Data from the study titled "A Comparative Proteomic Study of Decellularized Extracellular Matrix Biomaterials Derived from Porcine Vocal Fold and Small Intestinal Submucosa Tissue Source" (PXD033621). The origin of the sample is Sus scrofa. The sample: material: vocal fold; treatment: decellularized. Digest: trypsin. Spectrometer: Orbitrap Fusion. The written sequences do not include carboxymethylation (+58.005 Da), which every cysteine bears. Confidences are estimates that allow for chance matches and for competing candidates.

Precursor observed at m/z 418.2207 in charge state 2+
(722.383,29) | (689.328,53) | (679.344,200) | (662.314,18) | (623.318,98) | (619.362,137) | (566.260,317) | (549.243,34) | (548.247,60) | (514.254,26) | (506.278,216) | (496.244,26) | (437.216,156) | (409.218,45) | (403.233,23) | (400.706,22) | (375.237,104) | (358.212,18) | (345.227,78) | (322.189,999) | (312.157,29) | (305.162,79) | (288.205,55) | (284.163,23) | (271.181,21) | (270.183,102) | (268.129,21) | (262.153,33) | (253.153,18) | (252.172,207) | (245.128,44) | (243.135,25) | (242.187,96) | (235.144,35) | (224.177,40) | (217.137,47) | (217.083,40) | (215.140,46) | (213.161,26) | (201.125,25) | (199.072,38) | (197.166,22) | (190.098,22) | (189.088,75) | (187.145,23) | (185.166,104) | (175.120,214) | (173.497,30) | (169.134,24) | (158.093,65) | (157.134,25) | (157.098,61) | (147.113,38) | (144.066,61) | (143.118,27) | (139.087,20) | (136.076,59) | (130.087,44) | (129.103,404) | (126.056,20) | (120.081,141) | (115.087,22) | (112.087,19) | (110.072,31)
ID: GVLEDFR
Posterior probability: 0.99
Other candidates: none
Formula: C37H58N10O12
Calculated mass: 834.4236 Da
Explained intensity: 66%
Bond coverage: 5 of 6
Neutral mass: 834.427 Da
Ions assigned: 322.19 [y2]; 129.10 [a2]; 566.26 [y4]; 175.12 [y1]; 252.17 [b3-H2O]; 679.34 [y5]; 437.22 [y3]; 120.08 [imm F]; 185.17 [internal VL-CO]; 270.18 [b3]; 242.19 [a3]; 305.16 [y2-NH3]; 158.09 [y1-NH3]; 157.10 [b2]; 548.25 [y4-H2O]; 215.14 [internal LE-CO]; 409.22 [prec-H2O++]; 514.25 [b5]; 496.24 [b5-H2O]; 213.16 [internal VL]; 243.14 [internal LE]; 139.09 [b2-H2O]; 112.09 [imm R-NH3]; 662.31 [y5-NH3]